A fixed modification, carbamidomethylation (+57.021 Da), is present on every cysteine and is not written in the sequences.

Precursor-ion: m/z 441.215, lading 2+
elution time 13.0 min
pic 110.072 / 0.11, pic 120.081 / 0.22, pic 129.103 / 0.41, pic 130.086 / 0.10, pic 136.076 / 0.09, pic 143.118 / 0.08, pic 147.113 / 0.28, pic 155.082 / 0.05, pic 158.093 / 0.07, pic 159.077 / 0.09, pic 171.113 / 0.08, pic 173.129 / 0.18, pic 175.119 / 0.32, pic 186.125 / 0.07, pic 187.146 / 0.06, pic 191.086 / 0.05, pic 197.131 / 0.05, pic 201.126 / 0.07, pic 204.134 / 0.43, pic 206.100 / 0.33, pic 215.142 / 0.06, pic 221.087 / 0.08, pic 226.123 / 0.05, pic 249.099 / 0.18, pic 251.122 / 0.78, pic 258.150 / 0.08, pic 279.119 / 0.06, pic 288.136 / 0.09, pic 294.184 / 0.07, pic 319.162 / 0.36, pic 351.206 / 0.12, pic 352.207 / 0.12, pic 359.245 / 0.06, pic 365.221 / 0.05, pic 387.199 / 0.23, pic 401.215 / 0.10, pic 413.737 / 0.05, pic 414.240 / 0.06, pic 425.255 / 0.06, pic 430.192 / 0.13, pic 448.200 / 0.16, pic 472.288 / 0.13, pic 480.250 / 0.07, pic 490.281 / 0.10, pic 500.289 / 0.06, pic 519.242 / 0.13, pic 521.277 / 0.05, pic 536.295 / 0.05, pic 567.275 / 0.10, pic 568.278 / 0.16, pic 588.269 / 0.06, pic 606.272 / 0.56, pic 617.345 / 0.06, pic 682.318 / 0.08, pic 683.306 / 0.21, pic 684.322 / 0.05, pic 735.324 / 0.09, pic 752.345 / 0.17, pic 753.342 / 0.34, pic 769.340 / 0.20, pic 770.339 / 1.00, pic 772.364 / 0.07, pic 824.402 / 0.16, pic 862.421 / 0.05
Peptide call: KQM(ox)AMEK
Match confidence: weak, 40%
Alternative assignments: KQMAM(ox)EK [very weak, 5%]
Neutral mass: 880.415 Da
Explained peaks for the leading candidate:
- y1, 147.113
- y6, 753.342
- b5, 606.272
- b6, 735.324
- y1-18, 129.103
- y1-17, 130.086
- y2-18, 258.150
- b5-18, 588.269

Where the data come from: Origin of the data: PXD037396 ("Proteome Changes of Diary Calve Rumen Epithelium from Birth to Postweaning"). The biological source of the sample is Bos taurus. Conditions of this sample: strain: Holstein; material: rumen epithelium. Protein digestion was performed with trypsin. The spectra come from Q Exactive HF, and fragmentation was by HCD.